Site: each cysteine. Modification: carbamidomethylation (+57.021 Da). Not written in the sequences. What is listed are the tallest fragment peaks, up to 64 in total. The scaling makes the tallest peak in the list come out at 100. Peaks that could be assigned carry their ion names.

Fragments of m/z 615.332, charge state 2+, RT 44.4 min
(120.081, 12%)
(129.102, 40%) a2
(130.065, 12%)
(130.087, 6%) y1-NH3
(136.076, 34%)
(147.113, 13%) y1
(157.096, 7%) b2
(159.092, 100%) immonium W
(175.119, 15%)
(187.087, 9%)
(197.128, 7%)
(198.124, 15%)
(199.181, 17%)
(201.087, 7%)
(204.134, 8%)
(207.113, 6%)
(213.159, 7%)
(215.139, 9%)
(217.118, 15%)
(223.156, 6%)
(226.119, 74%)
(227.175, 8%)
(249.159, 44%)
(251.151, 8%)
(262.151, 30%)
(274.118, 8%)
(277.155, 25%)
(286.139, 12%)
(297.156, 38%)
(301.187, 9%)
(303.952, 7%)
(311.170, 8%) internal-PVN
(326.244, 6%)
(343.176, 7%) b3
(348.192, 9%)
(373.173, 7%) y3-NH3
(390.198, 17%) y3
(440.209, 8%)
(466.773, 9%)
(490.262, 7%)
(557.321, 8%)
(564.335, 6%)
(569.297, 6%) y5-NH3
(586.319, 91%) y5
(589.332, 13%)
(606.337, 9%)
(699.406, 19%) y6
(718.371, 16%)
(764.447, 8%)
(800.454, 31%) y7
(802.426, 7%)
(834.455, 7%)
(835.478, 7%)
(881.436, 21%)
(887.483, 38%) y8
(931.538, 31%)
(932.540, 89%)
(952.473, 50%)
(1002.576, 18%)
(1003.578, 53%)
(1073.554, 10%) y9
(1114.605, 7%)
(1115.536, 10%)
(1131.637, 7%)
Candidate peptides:
  GVWSTLPVNEK	0.99
PTMs: none; Formula: C56H88N14O17; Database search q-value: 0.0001; From protein: YTH domain-containing protein 1 (YTHDC1, Q96MU7); Precursor neutral mass: 1228.649 Da; Order taken from the database: G1-V2, P7-V8, N9-E10

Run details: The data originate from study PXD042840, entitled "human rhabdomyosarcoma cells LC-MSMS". The sample was sourced from Homo sapiens. Recorded for this sample: strain: RD cell line; EV-A71 strain H; material: cells; medium: DMEM with 2% FBS; treatment: EV-A71 infection + Pien Tze Huang; dose: 20 µg/mL Pien Tze Huang; MOI 0.01; time: 24 h. Protease for the digest: trypsin. Instrument used: Q Exactive HF. Fragmentation used: HCD.